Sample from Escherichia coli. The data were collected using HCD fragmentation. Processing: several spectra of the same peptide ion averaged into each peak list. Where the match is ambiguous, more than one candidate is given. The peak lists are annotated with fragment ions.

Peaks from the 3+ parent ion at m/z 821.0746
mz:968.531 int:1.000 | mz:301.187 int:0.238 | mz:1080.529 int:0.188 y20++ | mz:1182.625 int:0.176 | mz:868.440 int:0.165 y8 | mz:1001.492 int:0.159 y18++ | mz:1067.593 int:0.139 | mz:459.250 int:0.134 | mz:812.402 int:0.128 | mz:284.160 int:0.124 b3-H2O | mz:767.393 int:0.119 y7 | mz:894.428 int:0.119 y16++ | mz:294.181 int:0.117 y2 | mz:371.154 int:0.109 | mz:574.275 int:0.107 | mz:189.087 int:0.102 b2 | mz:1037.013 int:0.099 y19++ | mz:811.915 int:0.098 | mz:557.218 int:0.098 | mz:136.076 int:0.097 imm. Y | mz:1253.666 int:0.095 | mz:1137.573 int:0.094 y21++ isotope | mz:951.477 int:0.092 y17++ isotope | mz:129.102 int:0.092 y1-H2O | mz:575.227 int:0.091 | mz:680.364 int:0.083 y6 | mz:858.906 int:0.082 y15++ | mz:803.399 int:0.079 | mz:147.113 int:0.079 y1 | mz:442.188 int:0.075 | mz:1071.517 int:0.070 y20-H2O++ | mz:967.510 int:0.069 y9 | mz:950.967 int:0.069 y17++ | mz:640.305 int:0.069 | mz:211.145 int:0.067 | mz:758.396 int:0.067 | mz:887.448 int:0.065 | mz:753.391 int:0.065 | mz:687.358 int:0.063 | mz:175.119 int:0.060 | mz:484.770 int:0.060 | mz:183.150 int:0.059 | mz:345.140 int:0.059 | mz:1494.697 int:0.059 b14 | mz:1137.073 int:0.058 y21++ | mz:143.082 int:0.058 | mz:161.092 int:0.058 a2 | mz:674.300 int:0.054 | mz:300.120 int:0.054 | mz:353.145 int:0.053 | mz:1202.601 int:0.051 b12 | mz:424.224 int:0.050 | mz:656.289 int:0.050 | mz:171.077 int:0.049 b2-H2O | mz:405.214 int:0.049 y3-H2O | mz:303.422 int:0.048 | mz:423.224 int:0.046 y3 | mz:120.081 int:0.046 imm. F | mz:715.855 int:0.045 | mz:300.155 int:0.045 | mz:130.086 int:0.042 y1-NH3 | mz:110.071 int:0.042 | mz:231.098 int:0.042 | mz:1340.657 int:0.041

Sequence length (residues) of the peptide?
23 residues.

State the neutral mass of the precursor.
It comes to 2460.202 Da, via (m/z − 1.00728) × 3.

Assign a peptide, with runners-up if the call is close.
STLSATLAGREDYEVTSGTVEFK 99%

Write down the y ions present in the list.
y1, y2, y3, y6, y7, y8, y9, y15, y16, y17, y18, y19, y20 and y21.

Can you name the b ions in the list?
b2, b12 and b14.

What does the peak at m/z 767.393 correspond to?
The peak at m/z 767.393 is y7: the last 7 residues (SGTVEFK), charge 1+.